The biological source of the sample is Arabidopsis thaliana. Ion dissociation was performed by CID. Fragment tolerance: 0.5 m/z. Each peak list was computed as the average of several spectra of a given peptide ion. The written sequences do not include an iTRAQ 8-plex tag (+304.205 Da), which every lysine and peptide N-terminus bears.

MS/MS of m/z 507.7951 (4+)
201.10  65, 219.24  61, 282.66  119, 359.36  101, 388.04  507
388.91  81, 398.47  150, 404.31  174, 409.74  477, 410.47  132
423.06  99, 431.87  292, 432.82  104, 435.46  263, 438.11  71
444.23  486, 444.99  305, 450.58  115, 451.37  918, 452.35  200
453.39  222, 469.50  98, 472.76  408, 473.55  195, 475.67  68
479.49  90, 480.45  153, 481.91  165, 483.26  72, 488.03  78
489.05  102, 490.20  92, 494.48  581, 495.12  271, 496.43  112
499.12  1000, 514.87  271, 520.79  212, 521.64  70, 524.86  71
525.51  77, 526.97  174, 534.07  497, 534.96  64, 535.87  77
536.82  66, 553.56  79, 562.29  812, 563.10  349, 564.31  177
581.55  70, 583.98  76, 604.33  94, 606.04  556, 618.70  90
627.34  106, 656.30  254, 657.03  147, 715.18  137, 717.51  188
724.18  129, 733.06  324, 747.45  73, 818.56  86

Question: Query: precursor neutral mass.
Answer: It comes to 2027.151 Da, via (m/z − 1.00728) × 4.

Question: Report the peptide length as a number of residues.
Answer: It has 14 residues.

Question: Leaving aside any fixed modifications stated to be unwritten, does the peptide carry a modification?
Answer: No, there is none to report.

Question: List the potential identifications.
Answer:
1. IGEITSGGFSPNLK, probability 99%

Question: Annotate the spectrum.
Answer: y5++ 431.87 | y1 451.37 | y1 isotope 452.35 | b7-H2O++ 472.76 | b7++ 481.91 | y7-H2O++ 524.86 | y7++ 534.07 | y8-H2O++ 553.56 | y8++ 562.29 | b9++ 583.98 | b3 604.33 | y9++ 606.04 | b10++ 627.34 | y10++ 656.30 | b4 717.51 | b12++ 733.06 | b5 818.56

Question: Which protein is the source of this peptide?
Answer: Aminomethyltransferase, mitochondrial (GDCST, O65396), residues 349 to 362.

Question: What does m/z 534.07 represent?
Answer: m/z 534.07 represents y7++, namely the last 7 residues (GFSPNLK), charge 2+.

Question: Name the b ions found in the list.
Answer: b3, b4, b5, b7, b9, b10 and b12.